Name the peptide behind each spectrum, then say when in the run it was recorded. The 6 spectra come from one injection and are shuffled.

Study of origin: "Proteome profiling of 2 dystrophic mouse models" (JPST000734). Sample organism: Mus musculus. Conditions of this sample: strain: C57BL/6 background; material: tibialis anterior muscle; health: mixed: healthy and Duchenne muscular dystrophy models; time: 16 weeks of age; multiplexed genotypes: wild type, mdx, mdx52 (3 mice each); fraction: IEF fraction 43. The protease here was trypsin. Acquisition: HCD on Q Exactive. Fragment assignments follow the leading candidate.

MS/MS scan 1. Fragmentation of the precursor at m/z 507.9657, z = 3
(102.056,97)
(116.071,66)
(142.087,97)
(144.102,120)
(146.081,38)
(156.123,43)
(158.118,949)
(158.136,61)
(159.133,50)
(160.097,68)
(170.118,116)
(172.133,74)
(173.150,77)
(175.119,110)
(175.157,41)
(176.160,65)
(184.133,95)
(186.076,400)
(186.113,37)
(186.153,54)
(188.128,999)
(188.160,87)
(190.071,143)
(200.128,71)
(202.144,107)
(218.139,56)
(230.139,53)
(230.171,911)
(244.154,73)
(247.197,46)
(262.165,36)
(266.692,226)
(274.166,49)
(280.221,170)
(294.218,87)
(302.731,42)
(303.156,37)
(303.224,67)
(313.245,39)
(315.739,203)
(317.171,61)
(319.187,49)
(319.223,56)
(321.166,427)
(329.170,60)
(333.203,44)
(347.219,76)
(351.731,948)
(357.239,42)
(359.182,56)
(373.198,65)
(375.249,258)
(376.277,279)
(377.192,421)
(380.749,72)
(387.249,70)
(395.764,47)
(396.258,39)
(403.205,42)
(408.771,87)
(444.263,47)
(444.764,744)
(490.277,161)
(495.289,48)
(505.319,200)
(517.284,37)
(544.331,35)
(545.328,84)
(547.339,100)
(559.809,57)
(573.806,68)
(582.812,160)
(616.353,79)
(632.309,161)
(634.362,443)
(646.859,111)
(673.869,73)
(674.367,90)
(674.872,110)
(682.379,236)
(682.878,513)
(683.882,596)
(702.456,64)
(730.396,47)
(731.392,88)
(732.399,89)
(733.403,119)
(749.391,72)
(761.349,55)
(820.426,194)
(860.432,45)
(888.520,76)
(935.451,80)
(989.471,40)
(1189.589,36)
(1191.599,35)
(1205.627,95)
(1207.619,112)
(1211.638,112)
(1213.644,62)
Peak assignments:
m/z 376.277: y1 +K[TMT6plex]
m/z 505.319: y2 +E
m/z 634.362: y3 +E
m/z 749.391: y4 +D
m/z 820.426: y5 +A
m/z 935.451: y6 +D
m/z 294.218: b1^2 +[TMT6plex]-K[TMT6plex]
m/z 702.456: b2 +D
m/z 351.731: b2^2
m/z 387.249: b3^2 +A
m/z 888.520: b4 +D
m/z 444.764: b4^2
m/z 573.806: b6^2 +EE
m/z 244.154: y2-H2O^2
m/z 616.353: y3-H2O
m/z 102.056: E immonium
m/z 230.171: tag ion
Top candidate: [TMT6plex]-K[TMT6plex]DADEEK[TMT6plex]
Est. probability: 0.99
tR = 18.4 min

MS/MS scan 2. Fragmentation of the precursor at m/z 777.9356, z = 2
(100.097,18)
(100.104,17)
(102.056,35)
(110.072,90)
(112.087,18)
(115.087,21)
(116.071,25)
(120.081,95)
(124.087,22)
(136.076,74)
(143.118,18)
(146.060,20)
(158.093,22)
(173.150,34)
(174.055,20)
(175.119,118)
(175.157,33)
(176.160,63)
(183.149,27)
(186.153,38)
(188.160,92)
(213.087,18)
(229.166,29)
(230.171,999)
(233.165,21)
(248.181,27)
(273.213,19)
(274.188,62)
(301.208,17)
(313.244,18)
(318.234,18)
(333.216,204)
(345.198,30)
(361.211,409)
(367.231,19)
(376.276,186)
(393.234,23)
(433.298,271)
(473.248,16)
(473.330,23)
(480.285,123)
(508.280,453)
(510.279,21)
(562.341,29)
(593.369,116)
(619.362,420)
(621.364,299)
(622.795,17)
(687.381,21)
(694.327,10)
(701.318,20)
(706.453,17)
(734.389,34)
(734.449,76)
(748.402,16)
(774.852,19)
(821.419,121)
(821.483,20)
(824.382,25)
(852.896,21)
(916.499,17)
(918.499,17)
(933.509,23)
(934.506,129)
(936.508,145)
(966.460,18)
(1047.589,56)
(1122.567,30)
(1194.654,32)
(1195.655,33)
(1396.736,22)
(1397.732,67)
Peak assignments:
m/z 376.276: y1 +K[TMT6plex]
m/z 433.298: y2 +G
m/z 562.341: y3 +E
m/z 619.362: y4 +G
m/z 734.389: y5 +D
m/z 821.419: y6 +S
m/z 934.506: y7 +L
m/z 1047.589: y8 +I
m/z 1194.654: y9 +F
m/z 361.211: b1 +[TMT6plex]-M
m/z 508.280: b2 +F
m/z 621.364: b3 +I
m/z 734.449: b4 +L
m/z 821.483: b5 +S
m/z 936.508: b6 +D
m/z 1122.567: b8 +GE
m/z 916.499: y7-H2O
m/z 918.499: b6-H2O
m/z 333.216: a1
m/z 480.285: a2
m/z 593.369: a3
m/z 706.453: a4
m/z 102.056: E immonium
m/z 120.081: F immonium
m/z 230.171: tag ion
m/z 1195.655: y9 iso1
Top candidate: [TMT6plex]-MFILSDGEGK[TMT6plex]
Est. probability: 0.99
tR = 52.0 min

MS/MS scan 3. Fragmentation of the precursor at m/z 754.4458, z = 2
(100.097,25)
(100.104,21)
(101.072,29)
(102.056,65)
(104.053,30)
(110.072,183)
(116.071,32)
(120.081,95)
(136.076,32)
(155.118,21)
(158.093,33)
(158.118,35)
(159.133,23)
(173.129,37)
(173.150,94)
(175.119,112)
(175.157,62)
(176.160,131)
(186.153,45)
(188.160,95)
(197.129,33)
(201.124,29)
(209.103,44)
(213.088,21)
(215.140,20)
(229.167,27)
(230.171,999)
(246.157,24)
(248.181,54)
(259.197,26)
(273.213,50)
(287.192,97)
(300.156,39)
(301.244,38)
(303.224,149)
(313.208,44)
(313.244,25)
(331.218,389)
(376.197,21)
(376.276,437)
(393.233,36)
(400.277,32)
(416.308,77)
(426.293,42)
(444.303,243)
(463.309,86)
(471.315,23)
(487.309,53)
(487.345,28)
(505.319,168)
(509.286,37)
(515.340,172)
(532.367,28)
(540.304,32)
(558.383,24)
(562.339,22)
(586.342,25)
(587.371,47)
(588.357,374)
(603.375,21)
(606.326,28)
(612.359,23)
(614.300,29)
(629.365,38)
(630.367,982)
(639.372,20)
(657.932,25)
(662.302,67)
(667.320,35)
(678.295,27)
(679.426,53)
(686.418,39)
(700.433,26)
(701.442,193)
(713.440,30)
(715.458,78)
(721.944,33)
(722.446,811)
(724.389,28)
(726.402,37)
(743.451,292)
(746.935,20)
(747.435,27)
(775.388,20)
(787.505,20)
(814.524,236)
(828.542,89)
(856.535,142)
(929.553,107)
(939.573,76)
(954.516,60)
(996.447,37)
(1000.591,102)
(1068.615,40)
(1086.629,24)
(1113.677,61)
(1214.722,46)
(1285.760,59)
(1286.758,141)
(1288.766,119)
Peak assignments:
m/z 376.276: y1 +K[TMT6plex]
m/z 505.319: y2 +E
m/z 331.218: b1 +[TMT6plex]-T
m/z 444.303: b2 +L
m/z 515.340: b3 +A
m/z 630.367: b4 +D
m/z 743.451: b5 +I
m/z 856.535: b6 +I
m/z 487.309: y2-H2O
m/z 588.357: y3-CH4SO
m/z 701.442: y4-CH4SO
m/z 747.435: y4-H2O
m/z 814.524: y5-CH4SO
m/z 929.553: y6-CH4SO
m/z 1000.591: y7-CH4SO
m/z 1113.677: y8-CH4SO
m/z 426.293: b2-H2O
m/z 612.359: b4-H2O
m/z 939.573: b7-CH4SO
m/z 1068.615: b8-CH4SO
m/z 303.224: a1
m/z 416.308: a2
m/z 487.345: a3
m/z 715.458: a5
m/z 828.542: a6
m/z 722.446: parent-CH4SO^2
m/z 300.156: internal LAD
m/z 102.056: E immonium
m/z 104.053: M immonium
m/z 230.171: tag ion
Top candidate: [TMT6plex]-TLADIIM[Oxidation]EK[TMT6plex]
Est. probability: 0.99
tR = 52.9 min

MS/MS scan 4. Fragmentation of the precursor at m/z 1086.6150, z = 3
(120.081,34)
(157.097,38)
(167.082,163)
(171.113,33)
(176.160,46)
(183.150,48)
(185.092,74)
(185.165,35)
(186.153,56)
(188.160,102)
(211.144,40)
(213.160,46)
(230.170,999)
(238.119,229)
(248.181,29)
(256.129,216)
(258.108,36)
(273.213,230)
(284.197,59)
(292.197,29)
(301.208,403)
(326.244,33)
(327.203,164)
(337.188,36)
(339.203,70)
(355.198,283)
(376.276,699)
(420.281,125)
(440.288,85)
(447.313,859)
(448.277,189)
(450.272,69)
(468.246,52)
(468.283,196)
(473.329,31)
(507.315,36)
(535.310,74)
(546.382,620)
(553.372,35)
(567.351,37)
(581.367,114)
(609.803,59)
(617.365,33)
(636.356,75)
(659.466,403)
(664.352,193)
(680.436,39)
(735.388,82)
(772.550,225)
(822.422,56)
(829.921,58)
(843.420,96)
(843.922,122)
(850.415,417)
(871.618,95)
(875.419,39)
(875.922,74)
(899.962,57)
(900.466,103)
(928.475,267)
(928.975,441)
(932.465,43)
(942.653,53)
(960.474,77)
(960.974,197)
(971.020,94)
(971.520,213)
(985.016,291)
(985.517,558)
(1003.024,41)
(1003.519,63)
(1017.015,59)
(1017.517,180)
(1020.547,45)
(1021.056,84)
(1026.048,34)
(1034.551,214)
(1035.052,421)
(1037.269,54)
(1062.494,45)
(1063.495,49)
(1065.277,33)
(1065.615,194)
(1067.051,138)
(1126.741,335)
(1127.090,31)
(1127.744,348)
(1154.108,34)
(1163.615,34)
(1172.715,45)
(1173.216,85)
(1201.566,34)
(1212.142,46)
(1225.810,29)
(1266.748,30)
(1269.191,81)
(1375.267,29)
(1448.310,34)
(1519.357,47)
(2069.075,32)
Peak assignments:
m/z 376.276: y1 +K[TMT6plex]
m/z 447.313: y2 +A
m/z 546.382: y3 +V
m/z 659.466: y4 +I
m/z 772.550: y5 +L
m/z 871.618: y6 +V
m/z 942.653: y7 +A
m/z 1126.741: y9 +PS
m/z 1225.810: y10 +V
m/z 301.208: b1 +[TMT6plex]-A
m/z 448.277: b2 +F
m/z 535.310: b3 +S
m/z 664.352: b4 +E
m/z 735.388: b5 +A
m/z 850.415: b6 +D
m/z 875.419: b13^2
m/z 960.474: b15^2 +LG
m/z 1017.015: b16^2 +L
m/z 1062.494: b8-CH4SO
m/z 273.213: a1
m/z 420.281: a2
m/z 507.315: a3
m/z 636.356: a4
m/z 822.422: a6
m/z 1065.277: parent-CH4SO^3
m/z 238.119: internal PSA-H2O
m/z 256.129: internal PSA
m/z 284.197: internal LGL
m/z 326.244: internal VLI
m/z 339.203: internal PLQ
m/z 355.198: internal VPSA
m/z 468.246: internal PLQE
m/z 468.283: internal PSAVL
m/z 581.367: internal PSAVLI
m/z 120.081: F immonium
m/z 230.170: tag ion
m/z 875.922: b13^2 iso1
m/z 1063.495: b8-CH4SO iso1
m/z 1127.744: y9 iso1
Top candidate: [TMT6plex]-AFSEADM[Oxidation]ERPLQELGLVPSAVLIVAK[TMT6plex]
Est. probability: 0.99
tR = 59.4 min

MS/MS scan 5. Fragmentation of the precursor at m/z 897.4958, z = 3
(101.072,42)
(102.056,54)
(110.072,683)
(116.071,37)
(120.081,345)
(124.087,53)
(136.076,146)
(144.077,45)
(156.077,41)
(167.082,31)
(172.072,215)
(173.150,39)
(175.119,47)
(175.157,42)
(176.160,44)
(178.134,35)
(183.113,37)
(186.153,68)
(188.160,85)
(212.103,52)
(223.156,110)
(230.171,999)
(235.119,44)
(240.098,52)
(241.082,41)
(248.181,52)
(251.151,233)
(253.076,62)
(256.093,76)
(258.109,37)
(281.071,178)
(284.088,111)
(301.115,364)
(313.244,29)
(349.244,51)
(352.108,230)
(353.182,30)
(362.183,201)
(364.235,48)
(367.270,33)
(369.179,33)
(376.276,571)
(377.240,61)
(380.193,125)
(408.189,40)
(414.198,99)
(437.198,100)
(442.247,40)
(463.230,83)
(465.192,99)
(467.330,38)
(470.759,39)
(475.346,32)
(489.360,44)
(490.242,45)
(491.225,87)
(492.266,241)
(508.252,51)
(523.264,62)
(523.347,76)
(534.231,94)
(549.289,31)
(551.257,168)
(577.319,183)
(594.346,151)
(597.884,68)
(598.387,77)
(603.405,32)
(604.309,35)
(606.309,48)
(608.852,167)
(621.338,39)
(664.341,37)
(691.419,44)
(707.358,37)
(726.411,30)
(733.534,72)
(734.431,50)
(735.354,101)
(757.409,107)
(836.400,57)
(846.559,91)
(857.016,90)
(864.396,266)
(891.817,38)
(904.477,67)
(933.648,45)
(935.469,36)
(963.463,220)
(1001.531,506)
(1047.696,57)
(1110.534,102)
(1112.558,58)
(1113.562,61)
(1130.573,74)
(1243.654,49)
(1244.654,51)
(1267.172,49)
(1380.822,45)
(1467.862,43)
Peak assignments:
m/z 376.276: y1 +K[TMT6plex]
m/z 733.534: y2 +K[TMT6plex]
m/z 367.270: y2^2
m/z 933.648: y4 +SL
m/z 467.330: y4^2
m/z 1047.696: y5 +N
m/z 597.884: y6^2 +F
m/z 1380.822: y8 +GE
m/z 1467.862: y9 +S
m/z 734.431: y9^2
m/z 377.240: b1 +[TMT6plex]-F
m/z 492.266: b2 +D
m/z 549.289: b3 +G
m/z 606.309: b4 +G
m/z 735.354: b5 +E
m/z 864.396: b6 +E
m/z 963.463: b7 +V
m/z 1110.534: b8 +F
m/z 349.244: a1
m/z 707.358: a5
m/z 836.400: a6
m/z 935.469: a7
m/z 891.817: parent-NH3^3
m/z 102.056: E immonium
m/z 120.081: F immonium
m/z 230.171: tag ion
m/z 598.387: y6^2 iso1
Top candidate: [TMT6plex]-FDGGEEVFLSGEFNSLK[TMT6plex]K[TMT6plex]
Est. probability: 0.99
tR = 55.2 min

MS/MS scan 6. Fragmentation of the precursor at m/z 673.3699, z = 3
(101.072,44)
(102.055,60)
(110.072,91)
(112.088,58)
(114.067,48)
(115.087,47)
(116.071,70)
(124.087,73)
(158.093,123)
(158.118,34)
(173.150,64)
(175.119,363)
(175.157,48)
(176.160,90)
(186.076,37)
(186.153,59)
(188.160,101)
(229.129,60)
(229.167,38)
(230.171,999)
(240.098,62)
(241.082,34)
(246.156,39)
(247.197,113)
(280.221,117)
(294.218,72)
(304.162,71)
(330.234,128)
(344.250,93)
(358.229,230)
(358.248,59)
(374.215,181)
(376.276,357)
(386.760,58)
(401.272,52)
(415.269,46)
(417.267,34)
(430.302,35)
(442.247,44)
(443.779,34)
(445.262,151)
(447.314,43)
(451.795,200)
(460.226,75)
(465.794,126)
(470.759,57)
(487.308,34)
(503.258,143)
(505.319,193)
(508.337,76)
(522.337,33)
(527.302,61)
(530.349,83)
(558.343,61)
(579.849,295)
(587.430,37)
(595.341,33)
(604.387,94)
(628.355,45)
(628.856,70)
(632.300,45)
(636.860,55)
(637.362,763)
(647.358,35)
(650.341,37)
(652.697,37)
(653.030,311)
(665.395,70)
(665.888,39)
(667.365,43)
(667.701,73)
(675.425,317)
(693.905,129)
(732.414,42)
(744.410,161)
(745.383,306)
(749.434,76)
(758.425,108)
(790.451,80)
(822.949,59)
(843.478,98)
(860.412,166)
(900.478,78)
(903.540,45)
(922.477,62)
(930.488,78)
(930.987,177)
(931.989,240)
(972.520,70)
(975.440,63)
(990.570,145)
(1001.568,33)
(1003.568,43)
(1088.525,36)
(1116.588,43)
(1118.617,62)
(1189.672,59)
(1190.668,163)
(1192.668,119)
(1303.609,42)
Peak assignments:
m/z 175.119: y1 +R
m/z 246.156: y2 +A
m/z 374.215: y3 +Q
m/z 503.258: y4 +E
m/z 632.300: y5 +E
m/z 745.383: y6 +L
m/z 860.412: y7 +D
m/z 975.440: y8 +D
m/z 1088.525: y9 +L
m/z 1303.609: y12 +GGT
m/z 587.430: b1 +[TMT6plex]-K[TMT6plex]
m/z 294.218: b1^2
m/z 358.248: b2^2 +Q
m/z 386.760: b3^2 +G
m/z 415.269: b4^2 +G
m/z 465.794: b5^2 +T
m/z 522.337: b6^2 +L
m/z 579.849: b7^2 +D
m/z 637.362: b8^2 +D
m/z 693.905: b9^2 +L
m/z 758.425: b10^2 +E
m/z 822.949: b11^2 +E
m/z 158.093: y1-NH3
m/z 229.129: y2-NH3
m/z 628.355: b8-H2O^2
m/z 667.365: parent-H2O^3
m/z 667.701: parent-NH3^3
m/z 101.072: Q immonium
m/z 102.055: E immonium
m/z 112.088: R-NH3 immonium
m/z 230.171: tag ion
Top candidate: [TMT6plex]-K[TMT6plex]QGGTLDDLEEQAR
Est. probability: 0.99
tR = 33.1 min